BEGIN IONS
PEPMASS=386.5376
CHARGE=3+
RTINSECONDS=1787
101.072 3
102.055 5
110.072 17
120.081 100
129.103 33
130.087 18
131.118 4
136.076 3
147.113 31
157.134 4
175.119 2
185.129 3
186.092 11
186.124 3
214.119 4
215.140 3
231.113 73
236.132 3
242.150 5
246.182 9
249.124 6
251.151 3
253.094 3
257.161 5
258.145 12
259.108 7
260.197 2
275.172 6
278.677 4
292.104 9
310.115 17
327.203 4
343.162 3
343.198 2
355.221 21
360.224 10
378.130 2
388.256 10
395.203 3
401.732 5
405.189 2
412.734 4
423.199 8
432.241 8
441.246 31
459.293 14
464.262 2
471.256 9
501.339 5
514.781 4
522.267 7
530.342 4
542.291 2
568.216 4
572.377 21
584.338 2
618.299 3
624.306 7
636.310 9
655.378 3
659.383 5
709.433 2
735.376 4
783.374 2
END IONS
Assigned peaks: 147.11 y1; 246.18 y2; 360.22 y3; 459.29 y4; 572.38 y5; 709.43 y6; 355.22 y6++; 412.73 y7++; 441.25 y8++; 514.78 y9++; 129.10 y1-H2O; 130.09 y1-NH3; 343.20 y3-NH3; 432.24 y8-H2O++; 259.11 b2-H2O; 568.22 b5-H2O; 102.06 a1; 249.12 a2; 186.12 internal VN-CO; 214.12 internal VN; 251.15 internal HL; 253.09 internal DH; 310.12 internal GDH; 327.20 internal LVN; 423.20 internal GDHL; 464.26 internal HLVN; 110.07 immonium H; 120.08 immonium F
Potential peptides:
  EFGDHLVNVK (prob. 0.99)
Chemical formula: C52H80N14O16 | Monoisotopic mass: 1156.5877 Da | Precursor error: +2.8 ppm | Share of listed intensity explained: 62% | Bond coverage: 9 of 9 | Source protein: Filamin-A-like (LOC116305872, A0A6P8IWE9) | Residues whose order the peaks leave open: none

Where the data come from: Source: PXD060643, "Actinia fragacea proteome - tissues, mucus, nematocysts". Source species: Actinia fragacea. Sample conditions: extract: SDT buffer protein extract, trypsin digest. Digestion of the proteins employed trypsin. Instrument = Q Exactive HF; fragmentation = HCD.